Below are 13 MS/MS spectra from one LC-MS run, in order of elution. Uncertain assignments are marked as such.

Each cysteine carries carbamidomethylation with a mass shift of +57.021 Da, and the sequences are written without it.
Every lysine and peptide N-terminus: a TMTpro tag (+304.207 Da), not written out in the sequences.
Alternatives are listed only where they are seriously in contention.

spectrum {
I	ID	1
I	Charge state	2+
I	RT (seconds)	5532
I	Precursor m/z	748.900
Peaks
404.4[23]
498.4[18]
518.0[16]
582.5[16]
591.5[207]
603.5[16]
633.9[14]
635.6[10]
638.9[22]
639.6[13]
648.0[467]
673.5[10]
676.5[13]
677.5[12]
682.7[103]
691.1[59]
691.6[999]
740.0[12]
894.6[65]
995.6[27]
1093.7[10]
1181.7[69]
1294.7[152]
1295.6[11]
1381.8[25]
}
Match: VTNGAFTGEISP (secure)
Residues whose order the peaks leave open: T2-G4, A5-F6, G8-E9
Peaks accounted for: 404.4 -> b1 | 676.5 -> b4 | 894.6 -> b6 | 995.6 -> b7 | 1181.7 -> b9 | 1294.7 -> b10 | 1381.8 -> b11 | 591.5 -> a3 | 1295.6 -> b10 M+1

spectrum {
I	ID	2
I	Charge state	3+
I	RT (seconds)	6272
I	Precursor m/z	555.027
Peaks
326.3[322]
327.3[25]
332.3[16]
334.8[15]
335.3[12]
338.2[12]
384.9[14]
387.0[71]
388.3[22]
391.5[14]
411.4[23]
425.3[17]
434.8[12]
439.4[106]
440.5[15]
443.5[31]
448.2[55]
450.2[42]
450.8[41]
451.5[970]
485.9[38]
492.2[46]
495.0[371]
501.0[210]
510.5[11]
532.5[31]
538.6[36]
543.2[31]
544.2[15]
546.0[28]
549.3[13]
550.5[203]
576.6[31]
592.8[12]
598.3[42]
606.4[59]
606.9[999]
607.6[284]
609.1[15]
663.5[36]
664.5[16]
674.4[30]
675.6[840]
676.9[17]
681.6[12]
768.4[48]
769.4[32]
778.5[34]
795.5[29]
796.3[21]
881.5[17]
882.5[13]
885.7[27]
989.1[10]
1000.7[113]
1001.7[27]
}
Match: TAVVPLDLVK (secure)
Residues whose order the peaks leave open: T1-V3
Peaks accounted for: 451.5 -> y1 | 550.5 -> y2 | 663.5 -> y3 | 778.5 -> y4 | 495.0 -> y6++ | 576.6 -> b3 | 675.6 -> b4 | 387.0 -> b5++ | 885.7 -> b6 | 443.5 -> b6++ | 1000.7 -> b7 | 501.0 -> b7++ | 606.9 -> b9++ | 532.5 -> y2-H2O | 485.9 -> y6-H2O++ | 664.5 -> y3 M+1 | 1001.7 -> b7 M+1

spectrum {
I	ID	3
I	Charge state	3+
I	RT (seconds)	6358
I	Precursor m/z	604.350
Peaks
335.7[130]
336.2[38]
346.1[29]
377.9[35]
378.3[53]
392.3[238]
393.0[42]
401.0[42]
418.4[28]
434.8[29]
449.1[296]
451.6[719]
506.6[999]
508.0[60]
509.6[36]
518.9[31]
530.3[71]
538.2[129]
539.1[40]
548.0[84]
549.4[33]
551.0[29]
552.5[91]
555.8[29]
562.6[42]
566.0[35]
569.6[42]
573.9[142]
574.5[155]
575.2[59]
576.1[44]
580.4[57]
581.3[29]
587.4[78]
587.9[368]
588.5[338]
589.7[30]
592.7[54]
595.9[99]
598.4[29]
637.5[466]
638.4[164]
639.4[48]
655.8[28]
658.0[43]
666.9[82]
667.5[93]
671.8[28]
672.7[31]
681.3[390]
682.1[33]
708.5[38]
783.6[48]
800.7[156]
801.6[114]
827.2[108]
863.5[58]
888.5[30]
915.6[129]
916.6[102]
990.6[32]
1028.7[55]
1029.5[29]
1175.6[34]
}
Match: LHDILDYWK (secure)
Residues whose order the peaks leave open: H2-D3
Peaks accounted for: 451.6 -> y1 | 637.5 -> y2 | 800.7 -> y3 | 915.6 -> y4 | 1028.7 -> y5 | 418.4 -> b1 | 335.7 -> b3++ | 392.3 -> b4++ | 449.1 -> b5++ | 506.6 -> b6++ | 587.9 -> b7++ | 681.3 -> b8++ | 638.4 -> y2 M+1 | 1029.5 -> y5 M+1

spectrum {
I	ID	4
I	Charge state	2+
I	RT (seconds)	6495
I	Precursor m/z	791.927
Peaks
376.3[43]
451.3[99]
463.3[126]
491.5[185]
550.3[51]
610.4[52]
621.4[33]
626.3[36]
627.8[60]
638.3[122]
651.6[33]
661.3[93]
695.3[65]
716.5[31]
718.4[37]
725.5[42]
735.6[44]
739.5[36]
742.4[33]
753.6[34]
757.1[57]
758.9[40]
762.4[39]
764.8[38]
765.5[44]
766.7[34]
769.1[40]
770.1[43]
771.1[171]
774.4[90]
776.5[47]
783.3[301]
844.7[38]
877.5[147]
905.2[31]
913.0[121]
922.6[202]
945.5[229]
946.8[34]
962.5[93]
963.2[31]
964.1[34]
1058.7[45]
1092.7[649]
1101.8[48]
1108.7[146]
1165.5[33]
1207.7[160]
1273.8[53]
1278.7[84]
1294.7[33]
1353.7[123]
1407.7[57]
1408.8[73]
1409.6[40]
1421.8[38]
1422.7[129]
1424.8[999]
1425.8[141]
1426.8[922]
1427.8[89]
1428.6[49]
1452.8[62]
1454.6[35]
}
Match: WFGVQWVSNR (secure)
Residues whose order the peaks leave open: V4-Q5
Peaks accounted for: 376.3 -> y3 | 661.3 -> y5 | 945.5 -> y8 | 1092.7 -> y9 | 491.5 -> b1 | 638.3 -> b2 | 695.3 -> b3 | 922.6 -> b5 | 1108.7 -> b6 | 1207.7 -> b7 | 1294.7 -> b8 | 1408.8 -> b9 | 621.4 -> b2-NH3 | 776.5 -> b4-H2O | 463.3 -> a1 | 610.4 -> a2 | 783.3 -> prec-H2O++ | 1409.6 -> b9 M+1

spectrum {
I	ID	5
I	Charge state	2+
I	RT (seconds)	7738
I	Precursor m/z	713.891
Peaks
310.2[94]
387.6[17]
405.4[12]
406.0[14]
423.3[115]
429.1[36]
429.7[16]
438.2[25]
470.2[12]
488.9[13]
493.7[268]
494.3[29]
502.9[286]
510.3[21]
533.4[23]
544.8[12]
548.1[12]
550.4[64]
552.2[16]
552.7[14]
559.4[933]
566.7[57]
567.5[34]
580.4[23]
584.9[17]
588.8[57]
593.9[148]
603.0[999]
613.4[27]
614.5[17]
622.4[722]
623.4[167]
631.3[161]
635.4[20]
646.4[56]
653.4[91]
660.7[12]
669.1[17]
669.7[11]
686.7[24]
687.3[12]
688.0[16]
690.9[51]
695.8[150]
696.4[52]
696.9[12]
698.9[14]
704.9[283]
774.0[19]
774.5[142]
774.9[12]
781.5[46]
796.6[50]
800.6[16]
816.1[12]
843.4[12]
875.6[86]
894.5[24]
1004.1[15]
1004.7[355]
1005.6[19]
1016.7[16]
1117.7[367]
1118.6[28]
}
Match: DLLQTELSGF (secure)
Residues whose order the peaks leave open: D1-L2, S8-F10
Peaks accounted for: 310.2 -> y3 | 423.3 -> y4 | 653.4 -> y6 | 781.5 -> y7 | 894.5 -> y8 | 533.4 -> b2 | 646.4 -> b3 | 774.5 -> b4 | 875.6 -> b5 | 1004.7 -> b6 | 1117.7 -> b7 | 635.4 -> y6-H2O | 704.9 -> prec-H2O++ | 1005.6 -> b6 M+1 | 1118.6 -> b7 M+1

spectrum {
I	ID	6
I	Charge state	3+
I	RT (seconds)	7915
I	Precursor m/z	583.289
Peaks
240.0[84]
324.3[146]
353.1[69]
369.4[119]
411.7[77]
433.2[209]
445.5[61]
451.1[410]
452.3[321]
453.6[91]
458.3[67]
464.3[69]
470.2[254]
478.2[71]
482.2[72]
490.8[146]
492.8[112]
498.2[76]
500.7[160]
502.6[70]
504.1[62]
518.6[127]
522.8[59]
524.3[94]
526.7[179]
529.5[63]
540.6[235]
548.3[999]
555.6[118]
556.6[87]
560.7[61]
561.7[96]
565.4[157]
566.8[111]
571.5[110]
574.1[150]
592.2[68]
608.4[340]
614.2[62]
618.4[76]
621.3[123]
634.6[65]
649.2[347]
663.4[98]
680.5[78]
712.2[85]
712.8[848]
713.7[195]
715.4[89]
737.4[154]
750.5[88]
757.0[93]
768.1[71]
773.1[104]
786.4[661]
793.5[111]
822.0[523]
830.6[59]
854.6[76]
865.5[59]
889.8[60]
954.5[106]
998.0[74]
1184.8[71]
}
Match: FGVEQDVDMVFAS (probable)
Residues whose order the peaks leave open: F1-V3, D8-M9
Peaks accounted for: 324.3 -> y3 | 608.4 -> b3 | 737.4 -> b4 | 369.4 -> b4++ | 865.5 -> b5 | 490.8 -> b6++ | 540.6 -> b7++ | 663.4 -> b9++ | 712.8 -> b10++ | 786.4 -> b11++ | 822.0 -> b12++

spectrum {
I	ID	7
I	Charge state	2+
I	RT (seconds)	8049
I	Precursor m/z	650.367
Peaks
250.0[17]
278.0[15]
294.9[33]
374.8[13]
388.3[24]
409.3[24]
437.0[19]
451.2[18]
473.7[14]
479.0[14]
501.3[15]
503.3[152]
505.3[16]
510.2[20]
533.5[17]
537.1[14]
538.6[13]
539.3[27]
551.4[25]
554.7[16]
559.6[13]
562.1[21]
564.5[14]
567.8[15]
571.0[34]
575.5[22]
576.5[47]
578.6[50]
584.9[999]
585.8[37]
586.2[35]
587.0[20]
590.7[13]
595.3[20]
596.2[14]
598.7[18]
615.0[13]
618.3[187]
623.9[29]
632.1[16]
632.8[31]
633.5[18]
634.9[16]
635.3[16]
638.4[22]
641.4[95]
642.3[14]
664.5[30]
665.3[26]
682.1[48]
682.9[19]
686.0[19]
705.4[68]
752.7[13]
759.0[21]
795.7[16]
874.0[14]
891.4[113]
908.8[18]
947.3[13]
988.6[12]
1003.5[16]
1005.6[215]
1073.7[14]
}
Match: SLISWNYL (secure)
Residues whose order the peaks leave open: S1-I3, Y7-L8
Peaks accounted for: 294.9 -> y2 | 409.3 -> y3 | 682.1 -> y5 | 618.3 -> b3 | 705.4 -> b4 | 891.4 -> b5 | 1005.6 -> b6 | 641.4 -> prec-H2O++ | 682.9 -> y5 M+1

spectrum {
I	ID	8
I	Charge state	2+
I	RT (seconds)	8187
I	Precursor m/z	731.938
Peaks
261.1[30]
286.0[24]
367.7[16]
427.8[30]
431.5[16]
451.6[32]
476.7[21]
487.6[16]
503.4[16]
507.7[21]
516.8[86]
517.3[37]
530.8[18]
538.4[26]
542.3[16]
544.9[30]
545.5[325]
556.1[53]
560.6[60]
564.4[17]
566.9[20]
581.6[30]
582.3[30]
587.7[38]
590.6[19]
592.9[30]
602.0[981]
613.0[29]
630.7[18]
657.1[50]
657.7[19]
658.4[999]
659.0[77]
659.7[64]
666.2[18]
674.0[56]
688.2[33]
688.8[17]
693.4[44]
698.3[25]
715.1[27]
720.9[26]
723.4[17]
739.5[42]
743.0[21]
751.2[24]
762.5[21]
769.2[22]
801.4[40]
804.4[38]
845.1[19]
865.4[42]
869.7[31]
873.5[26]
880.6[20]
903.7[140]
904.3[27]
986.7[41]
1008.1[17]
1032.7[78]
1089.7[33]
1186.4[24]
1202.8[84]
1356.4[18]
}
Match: ATITIVEGILE (probable)
Residues whose order the peaks leave open: A1-T2, T4-V6, L10-E11
Peaks accounted for: 261.1 -> y2 | 873.5 -> y8 | 986.7 -> y9 | 903.7 -> b6 | 1032.7 -> b7 | 1089.7 -> b8 | 1202.8 -> b9

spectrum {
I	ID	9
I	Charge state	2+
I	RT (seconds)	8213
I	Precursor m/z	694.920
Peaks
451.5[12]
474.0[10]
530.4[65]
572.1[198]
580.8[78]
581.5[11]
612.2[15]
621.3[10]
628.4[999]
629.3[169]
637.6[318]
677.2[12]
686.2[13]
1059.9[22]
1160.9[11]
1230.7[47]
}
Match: ALSEIAGITLP (uncertain)
Peaks accounted for: 1059.9 -> b8

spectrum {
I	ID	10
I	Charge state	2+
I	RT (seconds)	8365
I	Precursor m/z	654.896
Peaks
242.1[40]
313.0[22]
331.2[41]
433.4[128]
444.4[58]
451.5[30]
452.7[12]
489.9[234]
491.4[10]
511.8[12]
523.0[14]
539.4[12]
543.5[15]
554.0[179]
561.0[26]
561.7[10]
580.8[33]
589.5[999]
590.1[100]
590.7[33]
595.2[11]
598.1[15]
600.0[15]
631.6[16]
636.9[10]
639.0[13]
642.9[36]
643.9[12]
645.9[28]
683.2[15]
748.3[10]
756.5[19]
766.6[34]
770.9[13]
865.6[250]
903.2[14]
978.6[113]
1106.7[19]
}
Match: FSNLVLQAL (secure)
Residues whose order the peaks leave open: F1-L4, Q7-L9
Peaks accounted for: 331.2 -> y3 | 444.4 -> y4 | 766.6 -> b4 | 865.6 -> b5 | 978.6 -> b6 | 645.9 -> prec-H2O++

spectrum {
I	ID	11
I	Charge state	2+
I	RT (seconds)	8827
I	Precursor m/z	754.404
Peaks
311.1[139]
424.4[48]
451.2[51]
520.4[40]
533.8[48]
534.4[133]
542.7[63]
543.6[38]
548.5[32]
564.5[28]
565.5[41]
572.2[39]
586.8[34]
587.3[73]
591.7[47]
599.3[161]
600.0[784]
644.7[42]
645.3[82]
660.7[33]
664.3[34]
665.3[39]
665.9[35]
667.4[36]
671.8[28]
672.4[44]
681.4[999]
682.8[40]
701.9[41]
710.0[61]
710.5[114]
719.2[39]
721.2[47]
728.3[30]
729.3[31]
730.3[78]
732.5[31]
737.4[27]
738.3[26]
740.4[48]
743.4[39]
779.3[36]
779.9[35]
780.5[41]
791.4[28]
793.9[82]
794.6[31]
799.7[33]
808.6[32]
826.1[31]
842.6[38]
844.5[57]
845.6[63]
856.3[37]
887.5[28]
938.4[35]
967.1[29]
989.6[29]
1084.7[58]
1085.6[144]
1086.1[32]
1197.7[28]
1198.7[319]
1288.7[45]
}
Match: DVFLGTFLYE (favoured)
Peaks accounted for: 311.1 -> y2 | 424.4 -> y3 | 672.4 -> y5 | 729.3 -> y6 | 842.6 -> y7 | 989.6 -> y8 | 1084.7 -> b7 | 1197.7 -> b8

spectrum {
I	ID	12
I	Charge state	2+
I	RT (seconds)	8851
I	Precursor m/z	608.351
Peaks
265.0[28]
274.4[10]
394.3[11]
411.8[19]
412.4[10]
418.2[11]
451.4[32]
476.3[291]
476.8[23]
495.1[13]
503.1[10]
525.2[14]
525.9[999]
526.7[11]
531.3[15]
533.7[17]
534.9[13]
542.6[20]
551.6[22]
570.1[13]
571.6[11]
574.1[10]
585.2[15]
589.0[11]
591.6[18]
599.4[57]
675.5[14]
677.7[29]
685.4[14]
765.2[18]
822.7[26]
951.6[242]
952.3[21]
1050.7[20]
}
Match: LLGSFEVF (secure)
Residues whose order the peaks leave open: L1-F5
Peaks accounted for: 265.0 -> y2 | 822.7 -> b5 | 951.6 -> b6 | 1050.7 -> b7 | 599.4 -> prec-H2O++

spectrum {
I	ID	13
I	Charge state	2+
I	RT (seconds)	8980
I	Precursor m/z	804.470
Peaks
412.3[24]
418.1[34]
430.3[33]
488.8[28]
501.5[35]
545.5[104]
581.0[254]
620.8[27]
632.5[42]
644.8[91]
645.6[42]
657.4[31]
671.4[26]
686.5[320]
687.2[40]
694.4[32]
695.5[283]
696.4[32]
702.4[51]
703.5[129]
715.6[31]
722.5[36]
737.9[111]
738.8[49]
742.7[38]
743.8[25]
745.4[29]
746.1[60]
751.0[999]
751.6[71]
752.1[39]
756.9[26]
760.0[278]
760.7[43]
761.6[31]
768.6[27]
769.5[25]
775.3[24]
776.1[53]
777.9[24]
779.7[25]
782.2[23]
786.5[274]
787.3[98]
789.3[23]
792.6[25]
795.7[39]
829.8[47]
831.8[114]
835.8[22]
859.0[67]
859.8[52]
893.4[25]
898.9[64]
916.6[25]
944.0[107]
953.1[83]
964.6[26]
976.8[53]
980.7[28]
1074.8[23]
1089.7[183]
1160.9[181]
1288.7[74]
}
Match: ILLANFLAQTEA (probable)
Residues whose order the peaks leave open: I1-L3, Q9-A12
Peaks accounted for: 632.5 -> y6 | 893.4 -> y8 | 964.6 -> y9 | 644.8 -> b3 | 715.6 -> b4 | 829.8 -> b5 | 976.8 -> b6 | 1089.7 -> b7 | 1160.9 -> b8 | 430.3 -> y4-H2O | 645.6 -> b3 M+1

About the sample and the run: Sample origin: Mus musculus. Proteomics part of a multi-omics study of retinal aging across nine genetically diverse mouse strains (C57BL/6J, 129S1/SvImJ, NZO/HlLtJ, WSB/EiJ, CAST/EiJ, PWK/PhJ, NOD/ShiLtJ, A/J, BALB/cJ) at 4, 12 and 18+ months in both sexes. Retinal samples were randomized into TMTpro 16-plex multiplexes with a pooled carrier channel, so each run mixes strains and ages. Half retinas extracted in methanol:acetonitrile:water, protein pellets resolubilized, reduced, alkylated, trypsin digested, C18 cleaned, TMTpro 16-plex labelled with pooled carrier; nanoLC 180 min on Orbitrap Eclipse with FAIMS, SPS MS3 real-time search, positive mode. Sample conditions: material: retina; mixed conditions: nine mouse strains at 4, 12 and 18 months, both sexes, plus pooled carrier channel. The proteins had been digested by trypsin. Fragmentation was carried out by CID, with Orbitrap Eclipse as the instrument. Fragments were measured at unit resolution, so match them within 0.5 m/z.